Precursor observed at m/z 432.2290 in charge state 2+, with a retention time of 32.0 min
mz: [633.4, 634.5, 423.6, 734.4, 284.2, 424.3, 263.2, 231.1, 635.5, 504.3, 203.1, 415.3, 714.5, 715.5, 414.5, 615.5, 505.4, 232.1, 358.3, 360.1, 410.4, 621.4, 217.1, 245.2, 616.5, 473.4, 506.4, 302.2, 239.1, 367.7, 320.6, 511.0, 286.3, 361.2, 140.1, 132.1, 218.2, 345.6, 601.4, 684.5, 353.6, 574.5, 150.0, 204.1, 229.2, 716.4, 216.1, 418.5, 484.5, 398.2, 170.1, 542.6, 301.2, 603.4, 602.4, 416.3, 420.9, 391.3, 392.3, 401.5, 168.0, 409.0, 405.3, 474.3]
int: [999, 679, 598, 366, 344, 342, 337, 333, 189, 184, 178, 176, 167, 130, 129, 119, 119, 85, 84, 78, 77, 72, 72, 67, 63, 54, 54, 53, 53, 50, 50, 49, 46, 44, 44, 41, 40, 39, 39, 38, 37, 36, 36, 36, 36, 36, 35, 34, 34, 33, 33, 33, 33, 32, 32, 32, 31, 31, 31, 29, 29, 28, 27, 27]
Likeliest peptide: TEELKLM
Match confidence: strong, 95%
Could also be: none in contention
Molecular formula: C37H66N8O13S
Monoisotopic mass: 862.4470 Da
Error: -4.1 ppm
Share of listed intensity explained: 42%
Backbone bonds with an ion: 5 of 6
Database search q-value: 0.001
Protein match: Transcription repressor NadR (nadR, P39667)
Protein positions: 2-8
Observed mass: 862.443 Da
Cleavage: one end was not made by the enzyme
Order taken from the database: T1-E2
Fragment annotation: 633.4 is y5, 423.6 is prec-H2O^2+, 263.2 is y2, 231.1 is b2, 504.3 is y4, 203.1 is a2, 714.5 is b6, 360.1 is b3, 245.2 is y2-H2O, 473.4 is b4, 601.4 is b5, 150.0 is y1, 391.3 is y3

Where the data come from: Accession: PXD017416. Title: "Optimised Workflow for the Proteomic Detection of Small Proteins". The biological source of the sample is Bacillus subtilis subsp. subtilis str. 168. The sample: strain: 168 trp+; material: cells (intracellular proteins); extract: Arg-C digest; method: LTQ Orbitrap Elite, CID. Fragmentation mode: CID. MS2 resolution: low (0.5 m/z tolerance).